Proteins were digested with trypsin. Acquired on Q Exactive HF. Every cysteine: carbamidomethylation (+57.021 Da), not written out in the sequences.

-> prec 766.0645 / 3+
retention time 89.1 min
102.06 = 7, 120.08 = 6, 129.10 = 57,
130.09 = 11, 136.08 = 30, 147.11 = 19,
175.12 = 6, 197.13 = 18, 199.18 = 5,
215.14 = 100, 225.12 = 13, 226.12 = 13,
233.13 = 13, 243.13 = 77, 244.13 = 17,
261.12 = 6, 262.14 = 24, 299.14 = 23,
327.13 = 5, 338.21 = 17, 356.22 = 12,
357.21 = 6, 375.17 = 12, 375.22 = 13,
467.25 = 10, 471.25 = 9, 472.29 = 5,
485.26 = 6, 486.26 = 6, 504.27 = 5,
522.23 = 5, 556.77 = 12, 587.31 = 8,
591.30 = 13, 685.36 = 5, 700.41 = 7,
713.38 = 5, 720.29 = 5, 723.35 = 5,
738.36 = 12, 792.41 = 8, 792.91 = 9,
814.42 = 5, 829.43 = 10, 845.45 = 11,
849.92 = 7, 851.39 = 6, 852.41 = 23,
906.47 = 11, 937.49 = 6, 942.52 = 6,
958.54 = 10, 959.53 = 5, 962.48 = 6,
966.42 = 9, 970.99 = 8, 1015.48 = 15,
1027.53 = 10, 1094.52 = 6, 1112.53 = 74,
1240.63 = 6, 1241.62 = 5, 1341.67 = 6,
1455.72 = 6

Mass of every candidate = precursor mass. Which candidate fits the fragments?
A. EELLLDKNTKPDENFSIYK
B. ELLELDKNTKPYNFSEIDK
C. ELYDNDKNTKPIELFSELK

Answer: B
Matching the b and y ions to the spectrum gives 12 for A, 22 for B and 3 for C.

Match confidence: 99%
What each peak is:
y1 147.11
y2 262.14
y3 375.22
y4 504.27
y5 591.30
y6 738.36
y7 852.41
y8 1015.48
y9 1112.53
y9++ 556.77
y10 1240.63
y11 1341.67
y12 1455.72
y13++ 792.41
y14++ 849.92
y15++ 906.47
y16++ 970.99
y17++ 1027.53
y17+++ 685.36
b2 243.13
b3 356.22
b4 485.26
b6 713.38
y1-H2O 129.10
y1-NH3 130.09
y2-H2O 244.13
y3-H2O 357.21
y4-H2O 486.26
y9-H2O 1094.52
y16-NH3++ 962.48
b2-H2O 225.12
b3-H2O 338.21
b4-H2O 467.25
b8-H2O 937.49
a1 102.06
a2 215.14
PY-CO internal 233.13
PY internal 261.12
PYN internal 375.17
PYNF internal 522.23
imm(F) 120.08
imm(Y) 136.08